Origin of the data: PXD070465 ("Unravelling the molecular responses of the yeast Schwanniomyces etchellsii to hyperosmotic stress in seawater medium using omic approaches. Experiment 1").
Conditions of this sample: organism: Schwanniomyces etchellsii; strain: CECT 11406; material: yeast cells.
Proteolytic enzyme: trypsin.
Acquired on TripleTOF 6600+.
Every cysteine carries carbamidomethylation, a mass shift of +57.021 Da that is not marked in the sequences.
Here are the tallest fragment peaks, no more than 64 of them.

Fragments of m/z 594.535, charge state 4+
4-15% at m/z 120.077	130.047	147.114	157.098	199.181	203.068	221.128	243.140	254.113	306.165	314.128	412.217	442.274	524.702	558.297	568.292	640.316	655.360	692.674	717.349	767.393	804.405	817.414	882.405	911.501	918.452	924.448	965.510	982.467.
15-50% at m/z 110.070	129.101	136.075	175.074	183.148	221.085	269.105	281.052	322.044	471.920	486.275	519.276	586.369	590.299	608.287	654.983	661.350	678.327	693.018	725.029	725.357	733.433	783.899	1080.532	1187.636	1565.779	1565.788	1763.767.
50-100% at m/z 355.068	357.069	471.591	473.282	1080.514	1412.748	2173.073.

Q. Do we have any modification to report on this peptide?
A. No.

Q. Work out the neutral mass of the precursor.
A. 2374.111 Da; that is (m/z − 1.00728) times 4.

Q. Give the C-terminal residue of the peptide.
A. It is lysine (K).

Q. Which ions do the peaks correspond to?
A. 110.070: Imm-H, 136.075: Imm-Y, 147.114: y1, 175.074: a2, 203.068: b2, 486.275: internal-PLFQ, 568.292: y14(3+), 608.287: internal-PLEMH, 654.983: y16(3+), 678.327: y11(2+), 692.674: y17(3+), 725.029: y18(3+), 725.357: y18(3+) isotope, 767.393: y6, 882.405: y7, 1080.514: y9, 1565.788: y13, 2173.073: y18

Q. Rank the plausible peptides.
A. DSPLEMHPLFQPTDKAEYEK [99%]

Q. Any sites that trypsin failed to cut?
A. 1; cleavage was missed after K15.

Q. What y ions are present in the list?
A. y1, y6, y7, y9, y11, y13, y14, y16, y17 and y18.